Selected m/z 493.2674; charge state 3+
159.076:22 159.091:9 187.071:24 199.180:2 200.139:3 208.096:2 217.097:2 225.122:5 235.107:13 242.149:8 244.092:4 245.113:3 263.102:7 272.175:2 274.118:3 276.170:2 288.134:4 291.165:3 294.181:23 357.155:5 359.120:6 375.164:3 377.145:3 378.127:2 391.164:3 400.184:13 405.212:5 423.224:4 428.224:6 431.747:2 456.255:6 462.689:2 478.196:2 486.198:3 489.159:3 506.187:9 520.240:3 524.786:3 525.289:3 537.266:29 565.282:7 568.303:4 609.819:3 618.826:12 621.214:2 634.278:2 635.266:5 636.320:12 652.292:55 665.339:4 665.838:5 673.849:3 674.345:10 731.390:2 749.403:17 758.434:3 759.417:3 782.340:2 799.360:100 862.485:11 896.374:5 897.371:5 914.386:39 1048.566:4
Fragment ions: 291.17 -> y_3 +GSK, 428.22 -> y_4 +H, 565.28 -> y_5 +H, 636.32 -> y_6 +A, 749.40 -> y_7 +L, 862.49 -> y_8 +L, 431.75 -> y_8^2+, 1048.57 -> y_9 +W, 524.79 -> y_9^2+, 568.30 -> y_10^2+ +S, 618.83 -> y_11^2+ +T, 242.15 -> b_2 +LQ, 731.39 -> y_7-H2O, 609.82 -> y_11-H2O^2+, 673.85 -> y_12-H2O^2+, 674.35 -> y_12-NH3^2+, 225.12 -> b_2-NH3, 357.16 -> int. TSW-H2O, 375.16 -> int. TSW, 159.09 -> immonium W, 525.29 -> y_9^2+ iso1
Rank 1: LQTSWLLAHHGSK
How sure: 0.99
PTMs: none | Theoretical neutral mass: 1476.7837 Da | Precursor error: -2.3 ppm | From protein: Uncharacterized vacuolar membrane protein YNL115C (YNL115C, P53925) | Precursor neutral mass: 1476.780 Da

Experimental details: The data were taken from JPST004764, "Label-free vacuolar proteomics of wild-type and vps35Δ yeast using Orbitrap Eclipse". Organism(s): Saccharomyces cerevisiae. Vacuole isolation from stationary-phase cells; digestion with the Preomics iST kit; label-free DDA on an Orbitrap Eclipse with FAIMS (-45/-65 V); Proteome Discoverer search against UniProt yeast, 1% FDR. The sample: strain: BY4741; material: isolated vacuoles; genotype: vps35 deletion; time: stationary phase. Digestion enzyme: trypsin. MS/MS on Orbitrap Eclipse, fragmentation by HCD.